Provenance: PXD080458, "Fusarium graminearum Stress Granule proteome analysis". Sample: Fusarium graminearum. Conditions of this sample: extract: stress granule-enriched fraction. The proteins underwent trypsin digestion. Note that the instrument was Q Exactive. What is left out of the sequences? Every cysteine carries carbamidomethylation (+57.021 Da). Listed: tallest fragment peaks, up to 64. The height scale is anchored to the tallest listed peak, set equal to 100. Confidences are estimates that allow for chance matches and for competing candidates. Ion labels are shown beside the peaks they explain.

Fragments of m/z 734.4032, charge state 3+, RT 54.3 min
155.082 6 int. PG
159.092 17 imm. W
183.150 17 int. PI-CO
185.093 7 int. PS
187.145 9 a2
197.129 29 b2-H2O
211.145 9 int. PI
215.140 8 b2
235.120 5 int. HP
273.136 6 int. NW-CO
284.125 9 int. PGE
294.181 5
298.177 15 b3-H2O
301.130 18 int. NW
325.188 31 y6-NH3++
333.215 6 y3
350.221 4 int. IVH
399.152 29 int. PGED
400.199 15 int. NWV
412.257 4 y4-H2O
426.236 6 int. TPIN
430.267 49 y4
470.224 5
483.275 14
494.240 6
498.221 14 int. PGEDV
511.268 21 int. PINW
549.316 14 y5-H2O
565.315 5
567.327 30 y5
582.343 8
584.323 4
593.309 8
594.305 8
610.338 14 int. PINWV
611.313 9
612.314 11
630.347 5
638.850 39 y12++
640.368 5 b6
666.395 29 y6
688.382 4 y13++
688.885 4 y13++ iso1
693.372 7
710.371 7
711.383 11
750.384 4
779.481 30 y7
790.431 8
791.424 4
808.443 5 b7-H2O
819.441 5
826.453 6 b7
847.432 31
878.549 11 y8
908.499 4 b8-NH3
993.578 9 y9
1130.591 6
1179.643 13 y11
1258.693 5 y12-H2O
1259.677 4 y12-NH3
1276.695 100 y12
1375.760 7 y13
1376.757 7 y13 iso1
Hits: {"ITTPINWVPGEDVIVHPSVK": "99%"}
Molecular formula: C102H161N25O29; Theoretical neutral mass: 2200.1892 Da; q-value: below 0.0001; Taxon: Gibberella zeae; Neutral mass: 2200.188 Da; Residues the ladder does not order: I1-T2, T3-N6, G10-E11, S18-K20